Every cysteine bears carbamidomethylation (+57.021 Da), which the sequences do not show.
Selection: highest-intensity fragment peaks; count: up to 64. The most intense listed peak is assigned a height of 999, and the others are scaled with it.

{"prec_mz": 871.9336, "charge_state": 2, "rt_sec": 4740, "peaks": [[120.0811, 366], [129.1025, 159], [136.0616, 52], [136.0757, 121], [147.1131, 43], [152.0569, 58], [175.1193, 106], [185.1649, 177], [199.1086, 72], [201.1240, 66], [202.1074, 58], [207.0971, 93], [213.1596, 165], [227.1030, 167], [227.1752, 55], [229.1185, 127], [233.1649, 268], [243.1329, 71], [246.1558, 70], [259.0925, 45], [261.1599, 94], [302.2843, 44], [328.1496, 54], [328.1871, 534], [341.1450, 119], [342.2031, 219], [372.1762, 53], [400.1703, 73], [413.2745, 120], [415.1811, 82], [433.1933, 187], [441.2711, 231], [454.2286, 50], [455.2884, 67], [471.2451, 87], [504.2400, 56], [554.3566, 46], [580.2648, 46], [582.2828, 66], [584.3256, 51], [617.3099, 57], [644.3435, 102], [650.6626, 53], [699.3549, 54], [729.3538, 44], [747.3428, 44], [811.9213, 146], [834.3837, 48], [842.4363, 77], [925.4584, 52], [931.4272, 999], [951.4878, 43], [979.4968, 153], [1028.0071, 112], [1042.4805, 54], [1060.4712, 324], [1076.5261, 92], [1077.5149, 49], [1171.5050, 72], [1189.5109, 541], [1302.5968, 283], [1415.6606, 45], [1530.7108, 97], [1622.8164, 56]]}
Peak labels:
175.1193,y1
246.1558,y2
504.2400,y4
747.3428,y6
931.4272,y8
1060.4712,y9
1189.5109,y10
1302.5968,y11
1530.7108,y13
213.1596,b2
328.1871,b3
441.2711,b4
554.3566,b5
1171.5050,y10-18
185.1649,a2
413.2745,a4
199.1086,internal EP-28
201.1240,internal LD-28
227.1030,internal EP
227.1752,internal LL
229.1185,internal LD
243.1329,internal LE
259.0925,internal EE
342.2031,internal LDL
372.1762,internal LEE
455.2884,internal LDLL
471.2451,internal DLLE
Candidate: VLDLLEEPSGWEEAR 99%
Mods: none
Calculated monoisotopic mass: 1741.8523 Da
Precursor mass error: +0.2 ppm
From protein: Uncharacterized protein (Esi_0183_0063, D7FNZ8)
Location: 116-130
Neutral mass: 1741.853 Da

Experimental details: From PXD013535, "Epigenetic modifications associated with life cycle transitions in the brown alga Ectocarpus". The biological source of the sample is Ectocarpus siliculosus. Sample conditions: strain: Ec32; material: histones from isolated nuclei; extract: acid-extracted histones, SDS-PAGE gel band, protease digest. Enzymatic digestion was performed using trypsin. How were the spectra acquired? On Q Exactive HF-X, using HCD.